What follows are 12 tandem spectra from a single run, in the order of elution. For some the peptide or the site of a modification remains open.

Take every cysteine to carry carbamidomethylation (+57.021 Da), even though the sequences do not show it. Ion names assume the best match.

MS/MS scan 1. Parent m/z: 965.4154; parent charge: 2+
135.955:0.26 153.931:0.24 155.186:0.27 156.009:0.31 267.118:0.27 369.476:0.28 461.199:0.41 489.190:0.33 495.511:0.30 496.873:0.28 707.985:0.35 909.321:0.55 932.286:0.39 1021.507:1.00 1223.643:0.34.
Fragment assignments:
| m/z | ion |
|---|---|
| 1021.507 | y8 |
| 489.190 | b4 |
| 909.321 | b8 |
| 267.118 | a2 |
| 461.199 | a4 |
Best candidate: YMGHSMSDPDNQYRTK, possible

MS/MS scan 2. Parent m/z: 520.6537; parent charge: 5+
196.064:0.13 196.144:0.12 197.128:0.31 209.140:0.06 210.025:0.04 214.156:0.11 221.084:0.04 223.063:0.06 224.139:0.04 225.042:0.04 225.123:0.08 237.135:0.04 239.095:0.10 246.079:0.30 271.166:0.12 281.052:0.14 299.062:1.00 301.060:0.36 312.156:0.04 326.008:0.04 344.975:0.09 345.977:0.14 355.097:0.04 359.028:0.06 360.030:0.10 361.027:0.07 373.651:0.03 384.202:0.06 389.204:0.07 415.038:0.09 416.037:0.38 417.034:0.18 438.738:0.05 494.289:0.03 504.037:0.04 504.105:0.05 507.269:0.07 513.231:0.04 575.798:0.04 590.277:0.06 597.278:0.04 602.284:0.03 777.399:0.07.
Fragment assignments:
| m/z | ion |
|---|---|
| 494.289 | y3 |
| 777.399 | y6 |
| 389.204 | y6^2 |
| 438.738 | y7^2 |
| 507.269 | y8^2 |
| 575.798 | y9^2 |
| 384.202 | y9^3 |
| 224.139 | b2-18 |
| 225.123 | b2-17 |
| 312.156 | b3-17 |
| 513.231 | b5-18 |
| 214.156 | a2 |
Best candidate: QLSSDGEREAFTQHHVPADRYR, possible

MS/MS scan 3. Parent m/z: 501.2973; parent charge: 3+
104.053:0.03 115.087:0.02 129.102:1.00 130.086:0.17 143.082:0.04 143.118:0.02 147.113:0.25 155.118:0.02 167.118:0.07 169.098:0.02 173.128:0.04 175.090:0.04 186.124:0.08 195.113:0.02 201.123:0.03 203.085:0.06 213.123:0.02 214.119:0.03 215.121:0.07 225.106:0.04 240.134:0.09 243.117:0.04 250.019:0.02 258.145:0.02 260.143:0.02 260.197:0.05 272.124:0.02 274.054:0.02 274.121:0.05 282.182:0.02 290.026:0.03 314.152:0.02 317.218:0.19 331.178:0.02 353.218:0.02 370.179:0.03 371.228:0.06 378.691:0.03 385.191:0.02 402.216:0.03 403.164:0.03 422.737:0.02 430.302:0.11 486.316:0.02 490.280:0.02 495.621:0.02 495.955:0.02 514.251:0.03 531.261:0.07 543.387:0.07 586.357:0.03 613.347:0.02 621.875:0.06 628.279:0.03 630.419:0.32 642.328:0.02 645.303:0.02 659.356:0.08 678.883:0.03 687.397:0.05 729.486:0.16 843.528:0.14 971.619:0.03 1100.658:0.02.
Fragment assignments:
| m/z | ion |
|---|---|
| 147.113 | y1 |
| 260.197 | y2 |
| 317.218 | y3 |
| 430.302 | y4 |
| 543.387 | y5 |
| 630.419 | y6 |
| 729.486 | y7 |
| 843.528 | y8 |
| 971.619 | y9 |
| 486.316 | y9^2 |
| 1100.658 | y10 |
| 586.357 | y11^2 |
| 621.875 | y12^2 |
| 687.397 | y13^2 |
| 260.143 | b2 |
| 331.178 | b3 |
| 402.216 | b4 |
| 531.261 | b5 |
| 659.356 | b6 |
| 129.102 | y1-18 |
| 130.086 | y1-17 |
| 678.883 | y13-17^2 |
| 243.117 | b2-17 |
| 314.152 | b3-17 |
| 385.191 | b4-17 |
| 642.328 | b6-17 |
| 378.691 | b7-17^2 |
| 495.621 | prec-17^3 |
| 115.087 | int(AA-28) |
| 143.082 | int(AA) |
| 173.128 | int(SL-28) |
| 175.090 | int(MA-28) |
| 186.124 | int(NV-28) |
| 201.123 | int(SL) |
| 203.085 | int(MA) |
| 214.119 | int(NV) |
| 240.134 | int(EK-18) |
| 258.145 | int(EK) |
| 272.124 | int(AAE) |
| 274.121 | int(MAA) |
| 371.228 | int(SLIG) |
| 403.164 | int(MAAE) |
| 104.053 | immonium M |
| 495.955 | prec-17^3+i |
Best candidate: KMAAEKNVSLIGIK, confident

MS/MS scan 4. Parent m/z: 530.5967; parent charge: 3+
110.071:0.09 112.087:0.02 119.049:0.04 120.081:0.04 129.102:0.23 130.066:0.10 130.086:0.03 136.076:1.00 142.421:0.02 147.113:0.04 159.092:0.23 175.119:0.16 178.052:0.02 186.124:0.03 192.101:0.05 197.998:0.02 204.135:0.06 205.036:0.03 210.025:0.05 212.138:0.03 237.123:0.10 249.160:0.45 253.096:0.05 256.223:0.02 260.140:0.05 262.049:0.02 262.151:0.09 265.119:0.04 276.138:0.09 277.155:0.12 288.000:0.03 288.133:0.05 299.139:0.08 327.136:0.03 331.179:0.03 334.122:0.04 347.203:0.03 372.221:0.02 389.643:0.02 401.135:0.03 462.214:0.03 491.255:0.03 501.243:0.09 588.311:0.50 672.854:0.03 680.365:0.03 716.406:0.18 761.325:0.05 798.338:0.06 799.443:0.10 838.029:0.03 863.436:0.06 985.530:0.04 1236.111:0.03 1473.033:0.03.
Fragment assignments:
| m/z | ion |
|---|---|
| 175.119 | y1 |
| 347.203 | y3 |
| 491.255 | y5 |
| 588.311 | y6 |
| 716.406 | y7 |
| 863.436 | y8 |
| 277.155 | b2 |
| 799.443 | y8-64 |
| 249.160 | a2 |
| 237.123 | int(YT-28) |
| 260.140 | int(TW-28) |
| 265.119 | int(YT) |
| 276.138 | int(M(ox)K) |
| 288.133 | int(TW) |
| 299.139 | int(YY-28) |
| 327.136 | int(YY) |
| 334.122 | int(WM(ox)) |
| 462.214 | int(WM(ox)K) |
| 112.087 | immonium R-17 |
| 136.076 | immonium Y |
| 159.092 | immonium W |
Best candidate: IYYTWM(ox)KPGSATR, confident

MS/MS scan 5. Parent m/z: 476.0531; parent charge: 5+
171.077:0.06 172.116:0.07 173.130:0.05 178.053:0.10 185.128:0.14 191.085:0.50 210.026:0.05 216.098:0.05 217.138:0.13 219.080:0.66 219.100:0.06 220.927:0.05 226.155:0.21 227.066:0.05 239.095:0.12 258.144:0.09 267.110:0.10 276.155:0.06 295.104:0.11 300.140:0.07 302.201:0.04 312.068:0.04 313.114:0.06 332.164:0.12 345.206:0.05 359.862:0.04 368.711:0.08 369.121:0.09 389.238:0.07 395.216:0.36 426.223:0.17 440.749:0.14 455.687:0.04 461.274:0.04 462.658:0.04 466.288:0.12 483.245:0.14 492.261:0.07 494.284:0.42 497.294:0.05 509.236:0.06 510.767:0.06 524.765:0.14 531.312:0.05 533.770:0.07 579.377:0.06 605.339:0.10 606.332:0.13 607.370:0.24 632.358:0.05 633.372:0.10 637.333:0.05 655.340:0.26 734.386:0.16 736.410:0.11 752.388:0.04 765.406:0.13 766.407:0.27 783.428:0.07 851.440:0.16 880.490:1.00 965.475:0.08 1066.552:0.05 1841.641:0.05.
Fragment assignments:
| m/z | ion |
|---|---|
| 276.155 | y2 |
| 389.238 | y3 |
| 655.340 | y5 |
| 783.428 | y6 |
| 880.490 | y7 |
| 440.749 | y7^2 |
| 497.294 | y8^2 |
| 606.332 | y10^2 |
| 395.216 | b3 |
| 494.284 | b4 |
| 607.370 | b5 |
| 736.410 | b6 |
| 368.711 | b6^2 |
| 851.440 | b7 |
| 426.223 | b7^2 |
| 965.475 | b8 |
| 483.245 | b8^2 |
| 533.770 | b9^2 |
| 258.144 | y2-18 |
| 637.333 | y5-18 |
| 766.407 | y6-17 |
| 524.765 | b9-18^2 |
| 466.288 | a4 |
| 579.377 | a5 |
| 191.085 | int(SM-28) |
| 216.098 | int(NT) |
| 219.080 | int(SM) |
| 226.155 | int(PK) |
| 267.110 | int(HE) |
| 332.164 | int(SMI) |
| 492.261 | int(PKHE) |
| 509.236 | int(HELE) |
| 605.339 | int(PKHEL) |
| 734.386 | int(PKHELE) |
Best candidate: RTHVLEDNTVSMIPKHELEK, confident

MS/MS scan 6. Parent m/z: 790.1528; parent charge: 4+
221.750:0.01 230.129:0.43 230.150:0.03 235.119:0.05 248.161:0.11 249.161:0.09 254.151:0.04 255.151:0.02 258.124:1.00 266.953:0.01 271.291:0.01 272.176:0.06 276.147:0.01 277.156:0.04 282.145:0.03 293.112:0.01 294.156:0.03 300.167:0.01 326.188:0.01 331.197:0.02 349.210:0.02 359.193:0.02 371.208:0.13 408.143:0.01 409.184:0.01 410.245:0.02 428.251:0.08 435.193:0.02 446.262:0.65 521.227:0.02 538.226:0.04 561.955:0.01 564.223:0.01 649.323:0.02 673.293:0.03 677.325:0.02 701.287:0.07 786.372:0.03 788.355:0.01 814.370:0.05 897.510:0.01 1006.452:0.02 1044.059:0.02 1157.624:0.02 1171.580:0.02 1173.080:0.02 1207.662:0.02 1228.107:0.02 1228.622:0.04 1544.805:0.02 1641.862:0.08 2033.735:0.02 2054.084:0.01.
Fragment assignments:
| m/z | ion |
|---|---|
| 248.161 | y2 |
| 349.210 | y3 |
| 446.262 | y4 |
| 1157.624 | y10 |
| 1044.059 | y18^2 |
| 258.124 | b2 |
| 371.208 | b3 |
| 230.150 | y2-18 |
| 331.197 | y3-18 |
| 428.251 | y4-18 |
| 230.129 | a2 |
| 235.119 | int(HP) |
| 249.161 | int(LY-28) |
| 277.156 | int(LY) |
| 293.112 | int(YE) |
| 294.156 | int(GVH) |
| 408.143 | int(YED) |
| 409.184 | int(DGVH) |
| 521.227 | int(LYED) |
Best candidate: AWLYEDGVHPHAEKNPRPLVWTDPTTK, probable

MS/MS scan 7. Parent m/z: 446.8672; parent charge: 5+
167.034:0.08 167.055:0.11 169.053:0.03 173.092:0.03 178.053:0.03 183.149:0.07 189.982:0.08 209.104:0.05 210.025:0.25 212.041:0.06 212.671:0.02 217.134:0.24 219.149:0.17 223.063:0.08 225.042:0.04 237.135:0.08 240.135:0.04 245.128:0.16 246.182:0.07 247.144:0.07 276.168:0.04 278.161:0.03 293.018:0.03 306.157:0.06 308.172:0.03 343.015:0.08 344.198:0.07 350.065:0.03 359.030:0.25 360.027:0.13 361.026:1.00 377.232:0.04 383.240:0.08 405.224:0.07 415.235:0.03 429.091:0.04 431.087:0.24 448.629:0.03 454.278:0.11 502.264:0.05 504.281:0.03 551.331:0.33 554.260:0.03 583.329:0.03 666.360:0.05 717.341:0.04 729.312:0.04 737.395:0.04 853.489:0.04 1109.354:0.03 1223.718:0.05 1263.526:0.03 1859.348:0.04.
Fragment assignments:
| m/z | ion |
|---|---|
| 246.182 | y2 |
| 383.240 | y3 |
| 454.278 | y4 |
| 551.331 | y5 |
| 276.168 | y5^2 |
| 666.360 | y6 |
| 737.395 | y7 |
| 183.149 | a2 |
Best candidate: IPFVASVLKRPLATADPAHVK, probable

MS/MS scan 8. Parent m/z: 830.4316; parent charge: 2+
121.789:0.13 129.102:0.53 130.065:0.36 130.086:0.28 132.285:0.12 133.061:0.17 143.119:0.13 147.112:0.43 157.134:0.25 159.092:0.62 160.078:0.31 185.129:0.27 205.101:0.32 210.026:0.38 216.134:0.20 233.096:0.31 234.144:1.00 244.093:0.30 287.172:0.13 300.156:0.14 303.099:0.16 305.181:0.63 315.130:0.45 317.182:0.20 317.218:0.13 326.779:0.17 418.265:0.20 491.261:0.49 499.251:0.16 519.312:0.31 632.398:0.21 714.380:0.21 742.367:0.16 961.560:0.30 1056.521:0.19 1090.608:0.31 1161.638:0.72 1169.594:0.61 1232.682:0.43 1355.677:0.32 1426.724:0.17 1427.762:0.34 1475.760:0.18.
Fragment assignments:
| m/z | ion |
|---|---|
| 147.112 | y1 |
| 234.144 | y2 |
| 305.181 | y3 |
| 491.261 | y4 |
| 1427.762 | y12 |
| 714.380 | y12^2 |
| 233.096 | b2 |
| 1056.521 | b9 |
| 1169.594 | b10 |
| 1355.677 | b11 |
| 1426.724 | b12 |
| 129.102 | y1-18 |
| 130.086 | y1-17 |
| 216.134 | y2-18 |
| 287.172 | y3-18 |
| 205.101 | a2 |
| 159.092 | immonium W |
Best candidate: MTPEERAQLLWASK, probable

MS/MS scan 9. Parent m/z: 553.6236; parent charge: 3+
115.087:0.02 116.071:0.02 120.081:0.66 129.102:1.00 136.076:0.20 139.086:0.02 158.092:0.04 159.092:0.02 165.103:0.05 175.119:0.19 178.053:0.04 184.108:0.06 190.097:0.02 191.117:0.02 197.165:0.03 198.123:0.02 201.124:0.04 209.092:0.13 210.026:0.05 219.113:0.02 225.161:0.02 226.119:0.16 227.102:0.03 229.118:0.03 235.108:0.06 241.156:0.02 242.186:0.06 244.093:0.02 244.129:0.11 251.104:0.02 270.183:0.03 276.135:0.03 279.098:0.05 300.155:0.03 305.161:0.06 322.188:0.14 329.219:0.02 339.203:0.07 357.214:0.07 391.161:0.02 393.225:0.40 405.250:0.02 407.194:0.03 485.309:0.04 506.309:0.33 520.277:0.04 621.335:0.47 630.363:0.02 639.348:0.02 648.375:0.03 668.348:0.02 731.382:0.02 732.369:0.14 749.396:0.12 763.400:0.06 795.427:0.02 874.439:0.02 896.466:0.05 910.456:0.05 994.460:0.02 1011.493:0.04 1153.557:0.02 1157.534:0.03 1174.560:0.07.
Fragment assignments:
| m/z | ion |
|---|---|
| 175.119 | y1 |
| 322.188 | y2 |
| 393.225 | y3 |
| 506.309 | y4 |
| 621.335 | y5 |
| 749.396 | y6 |
| 896.466 | y7 |
| 1011.493 | y8 |
| 1174.560 | y9 |
| 244.129 | b2 |
| 357.214 | b3 |
| 485.309 | b4 |
| 648.375 | b5 |
| 763.400 | b6 |
| 1153.557 | b9 |
| 158.092 | y1-17 |
| 305.161 | y2-17 |
| 731.382 | y6-18 |
| 732.369 | y6-17 |
| 994.460 | y8-17 |
| 1157.534 | y9-17 |
| 226.119 | b2-18 |
| 227.102 | b2-17 |
| 339.203 | b3-18 |
| 630.363 | b5-18 |
| 329.219 | a3 |
| 191.117 | int(AF-28) |
| 201.124 | int(DL-28) |
| 219.113 | int(AF) |
| 229.118 | int(DL) |
| 242.186 | int(KL) |
| 244.093 | int(QD) |
| 251.104 | int(YD-28) |
| 276.135 | int(FQ) |
| 279.098 | int(YD) |
| 300.155 | int(DLA) |
| 391.161 | int(DFQ) |
| 405.250 | int(LKY) |
| 407.194 | int(KYD) |
| 520.277 | int(LKYD) |
| 120.081 | immonium F |
| 136.076 | immonium Y |
Best candidate: DKLKYDFQDLAFR, confident

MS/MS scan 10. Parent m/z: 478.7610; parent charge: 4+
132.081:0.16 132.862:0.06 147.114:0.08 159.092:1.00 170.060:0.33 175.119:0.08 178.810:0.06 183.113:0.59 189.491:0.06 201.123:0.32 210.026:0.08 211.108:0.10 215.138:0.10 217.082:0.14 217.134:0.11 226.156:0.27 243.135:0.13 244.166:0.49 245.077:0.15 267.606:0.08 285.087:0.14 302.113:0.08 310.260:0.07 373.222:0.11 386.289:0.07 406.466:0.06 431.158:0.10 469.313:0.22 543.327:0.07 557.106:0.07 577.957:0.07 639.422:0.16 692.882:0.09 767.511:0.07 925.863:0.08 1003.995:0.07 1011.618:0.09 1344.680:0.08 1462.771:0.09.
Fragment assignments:
| m/z | ion |
|---|---|
| 147.114 | y1 |
| 244.166 | y2 |
| 469.313 | y4 |
| 639.422 | y6 |
| 767.511 | y7 |
| 1011.618 | y9 |
| 226.156 | y2-18 |
| 211.108 | b2-18 |
| 201.123 | a2 |
| 215.138 | int(EL-28) |
| 217.082 | int(DE-28) |
| 243.135 | int(EL) |
| 245.077 | int(DE) |
| 302.113 | int(WD) |
| 373.222 | int(PFK) |
| 431.158 | int(WDE) |
| 543.327 | int(PFKGL) |
| 159.092 | immonium W |
Best candidate: EVWDELEPFKGLPKPK, probable

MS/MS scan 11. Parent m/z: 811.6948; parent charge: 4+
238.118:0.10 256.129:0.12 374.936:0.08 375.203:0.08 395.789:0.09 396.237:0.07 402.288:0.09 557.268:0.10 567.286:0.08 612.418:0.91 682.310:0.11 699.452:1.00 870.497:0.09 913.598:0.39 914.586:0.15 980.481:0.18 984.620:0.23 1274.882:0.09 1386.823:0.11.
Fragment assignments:
| m/z | ion |
|---|---|
| 402.288 | y3 |
| 612.418 | y5 |
| 699.452 | y6 |
| 913.598 | y8 |
| 984.620 | y9 |
| 1386.823 | y13 |
| 567.286 | b6 |
| 682.310 | b7 |
| 980.481 | b10 |
| 238.118 | int(PSA-18) |
| 256.129 | int(PSA) |
Best candidate: GASTHLDQGIVATEQHLVPSAFATLSPIVKR, probable

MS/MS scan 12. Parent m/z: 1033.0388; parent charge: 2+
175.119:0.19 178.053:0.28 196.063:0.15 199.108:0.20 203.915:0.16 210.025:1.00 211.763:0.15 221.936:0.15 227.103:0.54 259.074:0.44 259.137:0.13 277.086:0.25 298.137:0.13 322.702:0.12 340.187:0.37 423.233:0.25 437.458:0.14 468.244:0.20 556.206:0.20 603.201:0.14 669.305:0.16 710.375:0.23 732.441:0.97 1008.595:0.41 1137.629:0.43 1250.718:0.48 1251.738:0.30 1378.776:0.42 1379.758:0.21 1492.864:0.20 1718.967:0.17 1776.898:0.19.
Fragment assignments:
| m/z | ion |
|---|---|
| 175.119 | y1 |
| 423.233 | y3 |
| 732.441 | y6 |
| 1008.595 | y8 |
| 1137.629 | y9 |
| 1250.718 | y10 |
| 1378.776 | y11 |
| 277.086 | b2 |
| 259.074 | b2-18 |
| 556.206 | b5-18 |
| 199.108 | int(PE-28) |
| 227.103 | int(PE) |
| 340.187 | int(PEL) |
| 468.244 | int(PELQ) |
| 710.375 | int(PELQLE) |
Best candidate: EM(ox)APELQLEYIPVIFTR, confident

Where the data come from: Species in the dataset: Leishmania tarentolae and Trypanosoma cruzi cruzi. The proteins underwent trypsin digestion. Instrument = Q Exactive.